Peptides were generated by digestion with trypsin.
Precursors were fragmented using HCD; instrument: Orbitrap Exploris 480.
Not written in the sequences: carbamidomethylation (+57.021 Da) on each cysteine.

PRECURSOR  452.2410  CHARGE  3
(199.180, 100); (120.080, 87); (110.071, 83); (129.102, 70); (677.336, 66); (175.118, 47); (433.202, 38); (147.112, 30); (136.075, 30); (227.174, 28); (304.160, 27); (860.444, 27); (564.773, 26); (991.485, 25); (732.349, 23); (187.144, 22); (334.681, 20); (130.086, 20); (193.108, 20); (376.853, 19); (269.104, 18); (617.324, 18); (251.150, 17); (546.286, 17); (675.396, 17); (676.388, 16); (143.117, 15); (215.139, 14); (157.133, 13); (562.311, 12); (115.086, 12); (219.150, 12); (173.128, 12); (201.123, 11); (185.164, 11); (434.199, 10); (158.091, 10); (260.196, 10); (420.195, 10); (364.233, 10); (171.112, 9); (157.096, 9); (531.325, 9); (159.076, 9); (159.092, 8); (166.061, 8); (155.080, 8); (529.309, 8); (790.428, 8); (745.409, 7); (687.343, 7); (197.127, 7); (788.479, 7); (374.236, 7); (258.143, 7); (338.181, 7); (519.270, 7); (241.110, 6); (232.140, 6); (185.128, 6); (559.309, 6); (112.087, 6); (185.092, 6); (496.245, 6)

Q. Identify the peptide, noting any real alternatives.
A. LLHMKDALEER (99%)

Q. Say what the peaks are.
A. 110.071 (Imm-H) | 112.087 (Imm-R-NH3) | 158.091 (y(1)-NH3) | 175.118 (y(1)) | 199.180 (a(2)) | 227.174 (b(2)) | 304.160 (y(2)) | 364.233 (b(3)) | 376.853 (y(9) 3+) | 433.202 (y(3)) | 496.245 (y(8) 2+) | 546.286 (y(4)) | 564.773 (y(9) 2+) | 617.324 (y(5)) | 732.349 (y(6)) | 860.444 (y(7)) | 991.485 (y(8))